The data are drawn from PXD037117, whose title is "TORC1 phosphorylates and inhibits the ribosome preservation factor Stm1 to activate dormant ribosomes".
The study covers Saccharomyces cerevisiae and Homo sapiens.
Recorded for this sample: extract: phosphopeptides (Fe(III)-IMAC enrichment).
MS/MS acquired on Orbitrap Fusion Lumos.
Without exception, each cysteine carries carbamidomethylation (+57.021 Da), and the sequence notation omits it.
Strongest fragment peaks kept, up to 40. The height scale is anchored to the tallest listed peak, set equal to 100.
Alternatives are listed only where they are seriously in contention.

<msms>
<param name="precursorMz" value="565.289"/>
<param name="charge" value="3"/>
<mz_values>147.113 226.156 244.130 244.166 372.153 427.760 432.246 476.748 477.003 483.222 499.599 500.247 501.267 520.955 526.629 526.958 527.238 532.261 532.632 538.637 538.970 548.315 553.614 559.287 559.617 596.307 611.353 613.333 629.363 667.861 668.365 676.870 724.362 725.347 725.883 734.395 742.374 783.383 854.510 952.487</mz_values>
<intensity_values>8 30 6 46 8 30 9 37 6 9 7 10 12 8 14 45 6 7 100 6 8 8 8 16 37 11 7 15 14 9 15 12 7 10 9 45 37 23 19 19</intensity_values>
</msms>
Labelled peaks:
- y1, 147.113
- y2-H2O, 226.156
- b2, 244.130
- y2, 244.166
- int DQQ, 372.153
- y8-H3PO4++, 427.760
- y8++, 476.748
- b4-NH3, 483.222
- b4, 500.247
- y5-H3PO4, 501.267
- y9-H2O++, 532.261
- prec-H3PO4+++, 532.632
- b9++, 548.315
- prec-H2O+++, 559.287
- prec-NH3+++, 559.617
- b5-NH3, 596.307
- b5, 613.333
- y6-H3PO4, 629.363
- b12-H3PO4++, 676.870
- b6-H2O, 724.362
- b6-NH3, 725.347
- y13-H3PO4++, 734.395
- b6, 742.374
- y13++, 783.383
- y8-H3PO4, 854.510
- y8, 952.487
Sequence: KDQQLEPKKSTS(+79.97)PK [0.55]; or KDQQLEPKKS(+79.97)TSPK [0.35]
These differ only in where the modification sits.